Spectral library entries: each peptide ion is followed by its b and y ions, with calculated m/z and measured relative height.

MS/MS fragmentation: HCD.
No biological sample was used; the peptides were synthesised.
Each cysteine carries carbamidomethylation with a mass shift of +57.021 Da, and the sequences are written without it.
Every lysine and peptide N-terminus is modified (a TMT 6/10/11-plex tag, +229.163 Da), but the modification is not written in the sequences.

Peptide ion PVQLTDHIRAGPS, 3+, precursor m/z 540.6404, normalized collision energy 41
> 203.10:190 "y2"
> 327.22:30 "b1"
> 369.21:190 "y7++"
> 426.29:999 "b2"
> 487.26:320 "y5"
> 510.79:60 "b7++"
> 554.35:969 "b3"
> 567.33:50 "b8++"
> 600.35:529 "y6"
> 645.38:60 "b9++"
> 667.43:180 "b4"
> 680.90:50 "b10++"
> 709.41:80 "b11++"
> 737.41:509 "y7"
> 768.48:40 "b5"
> 852.43:230 "y8"
> 883.51:290 "b6"
> 953.48:240 "y9"
> 1066.56:100 "y10"

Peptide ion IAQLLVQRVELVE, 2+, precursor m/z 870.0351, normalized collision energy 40
> 148.06:70 "y1"
> 247.13:110 "y2"
> 343.25:999 "b1"
> 414.29:629 "b2"
> 542.35:839 "b3"
> 576.38:300 "b8++"
> 625.91:80 "b9++"
> 655.43:819 "b4"
> 690.43:759 "b10++"
> 744.43:100 "y6"
> 746.97:310 "b11++"
> 768.52:859 "b5"
> 796.51:140 "b12++"
> 867.59:509 "b6"
> 872.48:120 "y7"
> 971.55:160 "y8"
> 995.65:120 "b7"
> 1084.64:270 "y9"
> 1197.72:190 "y10"
> 1325.78:140 "y11"
> 1379.86:40 "b10"
> 1396.82:350 "y12"

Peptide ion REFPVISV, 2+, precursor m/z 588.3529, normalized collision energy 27
> 118.09:30 "y1"
> 205.12:420 "y2"
> 318.20:80 "y3"
> 380.22:40 "b4++"
> 386.27:20 "b1"
> 429.76:240 "b5++"
> 486.30:999 "b6++"
> 514.32:50 "y5"
> 515.31:90 "b2"
> 529.81:669 "b7++"
> 661.39:40 "y6"
> 662.38:60 "b3"
> 858.50:110 "b5"
> 971.59:140 "b6"
> 1058.62:10 "b7"

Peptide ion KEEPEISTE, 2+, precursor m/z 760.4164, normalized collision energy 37
> 148.06:100 "y1"
> 249.11:130 "y2"
> 336.14:20 "y3"
> 471.79:150 "b4++"
> 536.31:999 "b5++"
> 587.43:50 "b1"
> 592.85:170 "b6++"
> 636.37:90 "b7++"
> 686.89:10 "b8++"
> 716.47:50 "b2"
> 845.51:80 "b3"
> 1071.61:90 "b5"
> 1184.69:20 "b6"

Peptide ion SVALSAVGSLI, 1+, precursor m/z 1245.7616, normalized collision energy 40
> 317.20:559 "b1"
> 416.27:699 "b2"
> 487.31:999 "b3"
> 600.39:509 "b4"
> 687.42:539 "b5"
> 758.46:180 "b6"
> 857.53:50 "b7"
> 914.55:40 "b8"
> 1001.58:10 "b9"

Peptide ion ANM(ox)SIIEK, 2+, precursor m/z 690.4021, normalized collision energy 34
> 301.21:629 "b1"
> 376.28:999 "y1"
> 415.25:500 "b2"
> 505.32:529 "y2"
> 562.29:100 "b3"
> 618.40:639 "y3"
> 731.49:430 "y4"
> 762.40:190 "b5"
> 818.52:340 "y5"
> 875.49:130 "b6"
> 1004.53:130 "b7"
> 1079.60:60 "y7"

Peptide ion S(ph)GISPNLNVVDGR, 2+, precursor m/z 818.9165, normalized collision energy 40
> 175.12:230 "y1"
> 232.14:999 "y2"
> 347.17:70 "y3"
> 397.17:70 "b1"
> 446.24:40 "y4"
> 454.19:20 "b2"
> 545.30:40 "y5"
> 567.27:50 "b3"
> 654.31:20 "b4"
> 659.35:50 "y6"
> 772.43:30 "y7"
> 865.40:50 "b6"
> 886.47:10 "y8"
> 983.53:110 "y9"
> 1070.56:70 "y10"
> 1183.64:20 "y11"
> 1240.66:50 "y12"

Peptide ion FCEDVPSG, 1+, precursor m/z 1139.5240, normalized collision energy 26
> 260.12:20 "y3"
> 377.24:40 "b1"
> 537.27:40 "b2"
> 666.31:70 "b3"
> 781.34:949 "b4"
> 880.41:999 "b5"
> 977.46:40 "b6"
> 1064.49:50 "b7"